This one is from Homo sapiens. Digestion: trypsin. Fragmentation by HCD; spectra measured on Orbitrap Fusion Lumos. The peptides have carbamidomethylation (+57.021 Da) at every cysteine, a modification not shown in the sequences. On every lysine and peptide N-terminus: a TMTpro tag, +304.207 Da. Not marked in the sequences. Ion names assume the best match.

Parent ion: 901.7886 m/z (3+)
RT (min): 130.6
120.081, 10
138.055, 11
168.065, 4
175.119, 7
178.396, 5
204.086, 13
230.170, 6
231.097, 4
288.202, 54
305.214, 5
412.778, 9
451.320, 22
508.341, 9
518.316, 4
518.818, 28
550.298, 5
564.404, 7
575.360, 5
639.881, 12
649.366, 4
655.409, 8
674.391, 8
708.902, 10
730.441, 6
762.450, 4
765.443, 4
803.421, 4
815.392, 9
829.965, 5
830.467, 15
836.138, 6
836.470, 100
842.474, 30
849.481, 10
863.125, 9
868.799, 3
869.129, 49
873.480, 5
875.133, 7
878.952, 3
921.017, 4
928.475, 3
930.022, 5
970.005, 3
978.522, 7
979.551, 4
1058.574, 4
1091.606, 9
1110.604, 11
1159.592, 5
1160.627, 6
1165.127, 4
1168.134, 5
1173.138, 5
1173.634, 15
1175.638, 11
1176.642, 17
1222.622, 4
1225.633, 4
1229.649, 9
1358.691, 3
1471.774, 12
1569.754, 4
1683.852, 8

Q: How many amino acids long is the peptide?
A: The peptide is 17 residues long.

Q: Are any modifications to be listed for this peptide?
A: Yes. To be listed: phosphorylation on S7 and phosphorylation on S8.

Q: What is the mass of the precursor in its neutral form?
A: A neutral mass of 2702.344 Da follows from (m/z − 1.00728) × 3.

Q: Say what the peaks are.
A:
* 288.202 = y2
* 869.129 = p-H3PO4+++
* 518.818 = b4++
* 639.881 = b6++
* 849.481 = y7
* 120.081 = F immonium
* 412.778 = b2++
* 1091.606 = y9
* 674.391 = b7-H3PO4++
* 175.119 = y1
* 978.522 = y8
* 1160.627 = y10-H3PO4
* 305.214 = tag ion
* 1159.592 = b15-H3PO4++
* 550.298 = y4
* 575.360 = b5++
* 1569.754 = y13-H3PO4
* 649.366 = y5
* 762.450 = y6
* 878.952 = b10-H3PO4++

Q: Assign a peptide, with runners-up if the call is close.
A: SKPDLES[Phospho]S[Phospho]LESLVFDLR
Confidence: confident, 99%
Next best: none close

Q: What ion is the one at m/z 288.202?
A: m/z 288.202, ion y2, the last 2 residues (LR), charge 1+.

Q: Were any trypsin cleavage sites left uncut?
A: Zero missed sites.

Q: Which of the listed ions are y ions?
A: y1, y2, y4, y5, y6, y7, y8 and y9.